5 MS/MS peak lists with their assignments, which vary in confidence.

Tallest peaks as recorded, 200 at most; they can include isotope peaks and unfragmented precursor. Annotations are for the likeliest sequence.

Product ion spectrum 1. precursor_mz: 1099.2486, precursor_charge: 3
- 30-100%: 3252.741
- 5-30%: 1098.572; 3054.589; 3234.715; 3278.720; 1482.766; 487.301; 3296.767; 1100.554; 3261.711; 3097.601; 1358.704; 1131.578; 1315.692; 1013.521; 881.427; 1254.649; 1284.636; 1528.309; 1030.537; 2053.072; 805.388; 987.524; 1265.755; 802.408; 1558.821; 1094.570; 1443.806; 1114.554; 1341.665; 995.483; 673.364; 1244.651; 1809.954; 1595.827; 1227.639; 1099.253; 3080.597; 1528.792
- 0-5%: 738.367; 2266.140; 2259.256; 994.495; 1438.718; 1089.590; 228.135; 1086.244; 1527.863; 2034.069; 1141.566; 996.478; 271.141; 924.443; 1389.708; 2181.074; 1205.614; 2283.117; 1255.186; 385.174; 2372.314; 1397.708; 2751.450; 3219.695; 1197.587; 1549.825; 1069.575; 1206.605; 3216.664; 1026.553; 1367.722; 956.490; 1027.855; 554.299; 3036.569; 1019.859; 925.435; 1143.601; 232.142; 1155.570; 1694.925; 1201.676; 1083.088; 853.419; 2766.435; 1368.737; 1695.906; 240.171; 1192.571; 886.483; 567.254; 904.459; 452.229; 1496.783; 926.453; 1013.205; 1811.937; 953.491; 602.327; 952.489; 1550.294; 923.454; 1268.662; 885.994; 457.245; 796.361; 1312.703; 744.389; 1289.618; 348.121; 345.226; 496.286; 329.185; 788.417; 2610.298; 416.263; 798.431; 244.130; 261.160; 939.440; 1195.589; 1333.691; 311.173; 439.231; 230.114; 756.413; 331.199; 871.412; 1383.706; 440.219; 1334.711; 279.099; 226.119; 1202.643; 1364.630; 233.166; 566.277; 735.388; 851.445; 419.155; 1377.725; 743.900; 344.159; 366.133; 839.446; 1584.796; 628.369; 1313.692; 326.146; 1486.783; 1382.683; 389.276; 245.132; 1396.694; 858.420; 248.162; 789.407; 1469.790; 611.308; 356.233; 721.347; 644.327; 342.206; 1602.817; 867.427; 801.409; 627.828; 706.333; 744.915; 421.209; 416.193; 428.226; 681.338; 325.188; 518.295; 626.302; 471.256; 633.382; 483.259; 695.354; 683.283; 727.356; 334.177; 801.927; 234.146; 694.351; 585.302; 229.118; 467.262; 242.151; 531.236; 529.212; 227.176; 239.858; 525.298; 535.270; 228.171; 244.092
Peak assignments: VSG-H2O internal = 226.119, y2 = 232.142, ALG internal = 242.151, VSG internal = 244.130, NLT-H2O internal = 311.173, b4-H2O = 325.188, NLT internal = 329.185, LLD internal = 342.206, y3 = 345.226, KNL internal = 356.233, y4 = 416.263, VDKN internal = 457.245, DKNL internal = 471.256, b6-H2O = 483.259, y5 = 487.301, y6-NH3 = 585.302, y6 = 602.327, b12(2+) = 627.828, y7 = 673.364, y14-NH3(2+) = 735.388, y14(2+) = 743.900, b15(2+) = 798.431, y15(2+) = 801.409, y8 = 802.408, b16-NH3(2+) = 839.446, y9-NH3 = 956.490, b10 = 994.495, b19(2+) = 1026.553, y10 = 1030.537, y20-NH3(2+) = 1069.575, b20(2+) = 1083.088, parent(3+) = 1099.253, y11-NH3 = 1114.554, y11 = 1131.578, b11 = 1141.566, y12-NH3 = 1227.639, y12 = 1244.651, b12 = 1254.649, y13-NH3 = 1341.665, y13 = 1358.704, b13 = 1367.722, b13 M+1 = 1368.737, b26-NH3(2+) = 1396.694, y14-NH3 = 1469.790, b14 = 1482.766, y14 = 1486.783, y28-H2O(2+) = 1496.783, y15-NH3 = 1584.796, b15 = 1595.827, b16 = 1694.925, b17 = 1809.954, b19-H2O = 2034.069, y29-NH3 = 3080.597, y29 = 3097.601
Shortlist:
1. VVSGGTENHLFLLDLVDKNLTGK[Carbamyl]EADAALGR	strong, 90%
Molecular formula: C143H235N41O48; Calculated monoisotopic mass: 3294.7208 Da; Precursor mass error: +1.0 ppm; Residues whose order the peaks leave open: S3-L10, G22-K23, G30-R31

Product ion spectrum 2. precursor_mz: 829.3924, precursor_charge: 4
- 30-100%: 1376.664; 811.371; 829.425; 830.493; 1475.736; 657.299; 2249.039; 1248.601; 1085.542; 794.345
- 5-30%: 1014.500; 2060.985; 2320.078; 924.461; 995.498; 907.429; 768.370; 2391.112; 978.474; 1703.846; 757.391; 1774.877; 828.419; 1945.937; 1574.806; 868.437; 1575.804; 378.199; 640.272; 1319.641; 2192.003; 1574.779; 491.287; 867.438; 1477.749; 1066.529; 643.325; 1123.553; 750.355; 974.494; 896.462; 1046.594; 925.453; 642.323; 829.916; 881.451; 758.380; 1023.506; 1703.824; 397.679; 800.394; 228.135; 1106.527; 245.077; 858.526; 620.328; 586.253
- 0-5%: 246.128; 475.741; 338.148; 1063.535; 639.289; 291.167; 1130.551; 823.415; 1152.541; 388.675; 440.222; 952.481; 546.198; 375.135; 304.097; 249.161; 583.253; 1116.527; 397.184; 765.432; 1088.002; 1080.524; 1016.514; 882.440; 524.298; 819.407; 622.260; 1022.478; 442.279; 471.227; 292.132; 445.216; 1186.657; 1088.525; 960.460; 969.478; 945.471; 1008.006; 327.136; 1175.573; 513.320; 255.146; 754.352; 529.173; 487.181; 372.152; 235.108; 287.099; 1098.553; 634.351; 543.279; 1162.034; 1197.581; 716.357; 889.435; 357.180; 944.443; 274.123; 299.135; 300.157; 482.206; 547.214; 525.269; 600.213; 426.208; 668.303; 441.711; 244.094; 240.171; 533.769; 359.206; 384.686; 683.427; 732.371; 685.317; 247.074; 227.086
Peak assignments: VGA internal = 228.135, AY internal = 235.108, MD internal = 247.074, DGN internal = 287.099, y3 = 291.167, b6(2+) = 292.132, AEV internal = 300.157, GMD internal = 304.097, b3 = 338.148, GNAE internal = 372.152, AGMD internal = 375.135, y4 = 378.199, b8-H2O(2+) = 397.184, b8-NH3(2+) = 397.679, b5 = 482.206, y5 = 491.287, b11(2+) = 533.769, y10(2+) = 543.279, b6 = 583.253, y6 = 620.328, b7-H2O = 622.260, b7 = 640.272, b14(2+) = 685.317, y22(3+) = 750.355, y7 = 757.391, b8-NH3 = 794.345, b8 = 811.371, a9 = 896.462, b9-NH3 = 907.429, b9 = 924.461, b10-NH3 = 978.474, b10 = 995.498, y9 = 1014.500, y20-NH3(2+) = 1022.478, b11 = 1066.529, y10 = 1085.542, y21-NH3(2+) = 1088.002, b12-NH3 = 1106.527, y22-NH3(2+) = 1116.527, b12 = 1123.553, y11 = 1248.601, y12 = 1319.641, y13 = 1376.664, y14 = 1475.736, y15 = 1574.806, y15 M+1 = 1575.804, y16 = 1703.846, y17 = 1774.877, y19 = 1945.937, y20 = 2060.985, y21 = 2192.003, y22 = 2249.039, y23 = 2320.078, y24 = 2391.112
Shortlist:
1. AHEGSTGK[Carbamyl]IAAGMDGNAEVVGAYAWAHELSSGK	strong, 90%
Molecular formula: C141H216N42O49S; Calculated monoisotopic mass: 3313.5422 Da; Precursor mass error: -0.5 ppm; Residues whose order the peaks leave open: A1-E3, G4-S5, G15-N16, W25-A26, S31-K33

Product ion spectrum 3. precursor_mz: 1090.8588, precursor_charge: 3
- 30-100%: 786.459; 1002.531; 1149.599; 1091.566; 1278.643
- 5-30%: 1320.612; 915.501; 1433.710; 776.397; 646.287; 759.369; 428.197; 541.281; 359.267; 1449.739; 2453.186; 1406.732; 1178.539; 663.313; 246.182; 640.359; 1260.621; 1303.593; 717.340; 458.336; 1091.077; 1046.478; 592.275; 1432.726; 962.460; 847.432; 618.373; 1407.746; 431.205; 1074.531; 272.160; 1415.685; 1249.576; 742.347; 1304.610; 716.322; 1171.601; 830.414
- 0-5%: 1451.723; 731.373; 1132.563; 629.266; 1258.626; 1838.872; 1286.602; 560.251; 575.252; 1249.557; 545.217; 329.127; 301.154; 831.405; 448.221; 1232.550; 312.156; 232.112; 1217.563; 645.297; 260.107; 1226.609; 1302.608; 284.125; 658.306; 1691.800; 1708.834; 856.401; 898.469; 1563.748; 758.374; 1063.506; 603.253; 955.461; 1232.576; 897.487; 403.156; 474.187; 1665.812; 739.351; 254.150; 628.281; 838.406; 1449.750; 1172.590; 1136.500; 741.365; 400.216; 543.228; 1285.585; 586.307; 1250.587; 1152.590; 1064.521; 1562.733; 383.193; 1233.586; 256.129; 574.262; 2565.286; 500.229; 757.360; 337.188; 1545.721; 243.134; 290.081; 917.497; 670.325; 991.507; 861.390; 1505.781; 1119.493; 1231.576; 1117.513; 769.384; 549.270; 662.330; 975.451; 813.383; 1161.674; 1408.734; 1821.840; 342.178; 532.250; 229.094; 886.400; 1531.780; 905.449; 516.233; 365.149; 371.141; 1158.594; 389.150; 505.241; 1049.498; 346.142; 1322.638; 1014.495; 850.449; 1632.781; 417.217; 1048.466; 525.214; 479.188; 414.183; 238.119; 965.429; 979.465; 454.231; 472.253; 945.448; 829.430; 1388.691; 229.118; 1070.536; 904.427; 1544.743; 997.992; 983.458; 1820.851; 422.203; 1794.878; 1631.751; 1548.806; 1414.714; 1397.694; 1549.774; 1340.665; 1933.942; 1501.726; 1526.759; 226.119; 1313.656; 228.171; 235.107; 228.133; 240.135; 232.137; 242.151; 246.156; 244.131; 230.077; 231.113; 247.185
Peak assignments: none made
Shortlist: not identified

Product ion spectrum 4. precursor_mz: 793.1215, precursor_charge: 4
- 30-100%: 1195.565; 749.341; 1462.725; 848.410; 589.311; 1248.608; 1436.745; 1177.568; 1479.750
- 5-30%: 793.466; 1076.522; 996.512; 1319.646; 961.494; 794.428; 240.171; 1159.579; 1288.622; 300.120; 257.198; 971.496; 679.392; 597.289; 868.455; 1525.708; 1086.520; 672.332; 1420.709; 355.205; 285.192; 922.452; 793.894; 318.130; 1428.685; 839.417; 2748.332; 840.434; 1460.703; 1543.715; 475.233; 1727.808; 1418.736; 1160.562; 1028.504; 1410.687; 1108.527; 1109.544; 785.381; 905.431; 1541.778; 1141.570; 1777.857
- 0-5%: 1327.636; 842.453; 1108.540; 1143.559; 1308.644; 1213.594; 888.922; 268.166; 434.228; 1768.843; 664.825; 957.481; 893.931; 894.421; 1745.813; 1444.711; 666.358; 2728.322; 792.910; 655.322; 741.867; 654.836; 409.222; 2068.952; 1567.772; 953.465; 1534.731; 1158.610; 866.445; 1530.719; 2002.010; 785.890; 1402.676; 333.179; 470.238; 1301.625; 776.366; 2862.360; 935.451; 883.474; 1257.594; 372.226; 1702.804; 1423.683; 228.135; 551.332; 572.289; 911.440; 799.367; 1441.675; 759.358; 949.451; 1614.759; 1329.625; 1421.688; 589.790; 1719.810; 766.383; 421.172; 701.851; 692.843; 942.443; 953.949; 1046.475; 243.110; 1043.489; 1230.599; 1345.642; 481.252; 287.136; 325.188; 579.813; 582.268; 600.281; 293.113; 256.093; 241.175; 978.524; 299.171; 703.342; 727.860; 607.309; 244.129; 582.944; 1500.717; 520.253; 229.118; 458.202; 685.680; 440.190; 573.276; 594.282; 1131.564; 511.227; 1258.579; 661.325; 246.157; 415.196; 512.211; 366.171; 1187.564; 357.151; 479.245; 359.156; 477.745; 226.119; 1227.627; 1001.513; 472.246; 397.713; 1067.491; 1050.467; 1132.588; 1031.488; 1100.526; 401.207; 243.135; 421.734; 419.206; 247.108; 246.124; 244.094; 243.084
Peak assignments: y2 = 246.157, b3-H2O = 300.120, b3 = 318.130, y3 = 409.222, y9-H2O(2+) = 582.268, y4 = 597.289, b6 = 672.332, b8 = 868.455, b19-H2O(2+) = 935.451, b9 = 996.512, b21-H2O(2+) = 1043.489, b22-NH3(2+) = 1100.526, b10-H2O = 1141.570, b10 = 1159.579, b11 = 1288.622, y24(2+) = 1327.636, b12 = 1345.642, b13 = 1402.676, b14-H2O = 1441.675, y13 = 1525.708, b15 = 1530.719, y28(2+) = 1534.731, b17-H2O = 1727.808, b17 = 1745.813
Shortlist:
1. TTDPTRPVQYEGGGANTAATDIVC[Carbamidomethyl]PM[Carbamidomethyl]YAR	weak, 40%

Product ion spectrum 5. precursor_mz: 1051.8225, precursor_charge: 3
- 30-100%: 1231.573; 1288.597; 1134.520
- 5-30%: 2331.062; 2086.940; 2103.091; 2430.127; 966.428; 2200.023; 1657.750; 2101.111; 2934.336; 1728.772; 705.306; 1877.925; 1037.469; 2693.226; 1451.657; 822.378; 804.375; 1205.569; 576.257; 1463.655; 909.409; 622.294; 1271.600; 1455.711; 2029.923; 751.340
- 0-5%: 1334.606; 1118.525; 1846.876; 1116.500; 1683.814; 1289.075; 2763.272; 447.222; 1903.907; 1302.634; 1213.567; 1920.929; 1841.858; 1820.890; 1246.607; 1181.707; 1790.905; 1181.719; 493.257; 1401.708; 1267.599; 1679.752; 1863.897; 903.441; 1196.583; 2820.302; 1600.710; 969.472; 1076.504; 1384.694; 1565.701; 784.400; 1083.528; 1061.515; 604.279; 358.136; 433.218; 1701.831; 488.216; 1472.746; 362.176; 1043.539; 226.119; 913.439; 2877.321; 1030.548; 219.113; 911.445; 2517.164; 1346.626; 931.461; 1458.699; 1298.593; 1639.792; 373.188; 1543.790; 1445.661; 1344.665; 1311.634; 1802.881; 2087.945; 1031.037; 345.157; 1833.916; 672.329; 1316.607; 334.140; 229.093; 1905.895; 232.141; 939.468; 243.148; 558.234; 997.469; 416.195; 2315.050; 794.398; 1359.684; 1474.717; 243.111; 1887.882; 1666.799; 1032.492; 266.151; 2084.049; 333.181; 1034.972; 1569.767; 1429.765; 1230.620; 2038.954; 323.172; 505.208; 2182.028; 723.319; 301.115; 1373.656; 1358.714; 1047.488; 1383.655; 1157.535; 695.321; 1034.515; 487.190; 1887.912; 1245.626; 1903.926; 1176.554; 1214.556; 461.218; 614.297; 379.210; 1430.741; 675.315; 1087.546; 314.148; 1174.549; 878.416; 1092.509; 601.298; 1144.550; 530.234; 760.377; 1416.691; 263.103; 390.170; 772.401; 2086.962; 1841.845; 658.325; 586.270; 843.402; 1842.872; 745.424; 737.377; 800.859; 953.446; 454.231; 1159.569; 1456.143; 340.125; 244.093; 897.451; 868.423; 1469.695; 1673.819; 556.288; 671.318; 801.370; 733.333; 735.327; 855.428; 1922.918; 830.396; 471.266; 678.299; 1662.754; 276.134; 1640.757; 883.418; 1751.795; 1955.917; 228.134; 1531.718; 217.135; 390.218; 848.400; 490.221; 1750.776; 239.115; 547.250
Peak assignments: b2 = 219.113, LGG internal = 228.134, GGGA internal = 243.111, GAD internal = 244.093, b3 = 276.134, ENG internal = 301.115, y3 = 333.181, ADF internal = 334.140, LAGH internal = 379.210, a6 = 433.218, y4 = 447.222, b6 = 461.218, b7-H2O = 558.234, y5 = 576.257, a8 = 695.321, y6 = 705.306, b8 = 723.319, y15(2+) = 800.859, y7 = 804.375, b9 = 822.378, y8 = 903.441, y21-H2O(2+) = 1034.972, b22-H2O(2+) = 1037.469, y10 = 1061.515, b24-H2O(2+) = 1116.500, y11 = 1118.525, y23-NH3(2+) = 1157.535, y12 = 1205.569, y13-H2O = 1316.607, y13 = 1334.606, y26(2+) = 1346.626, y14 = 1463.655, y15 = 1600.710, y16 = 1657.750, y17 = 1728.772, y18 = 1841.858, y18 M+1 = 1842.872, y20 = 2029.923, y21 = 2086.940, y21 M+1 = 2087.945, y22-H2O = 2182.028, y22 = 2200.023, y23 = 2331.062, y24 = 2430.127, y27 = 2763.272, y30 = 2934.336
Shortlist:
1. AFGGGADFVMLGGMLAGHEESGGTVVEENGEK isolated at M+1	strong, 90%
Molecular formula: C134H206N36O48S2; Calculated monoisotopic mass: 3151.4227 Da; Taxon: Enterobacter cloacae; Residues whose order the peaks leave open: A1-F2, D7-F8, G13-M14, G23-T24, G30-K32

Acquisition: Organism of origin: Enterobacter cloacae. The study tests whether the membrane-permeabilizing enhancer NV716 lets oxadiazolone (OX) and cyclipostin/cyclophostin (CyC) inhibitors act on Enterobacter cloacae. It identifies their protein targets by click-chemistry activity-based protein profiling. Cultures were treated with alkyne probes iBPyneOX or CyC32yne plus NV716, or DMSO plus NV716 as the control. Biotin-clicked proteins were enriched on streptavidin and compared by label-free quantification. Cleaved with trypsin. The peptides were measured on Q Exactive Plus. These are deconvoluted peaks, so an ion of higher charge, the precursor included, can appear at its 1+ m/z.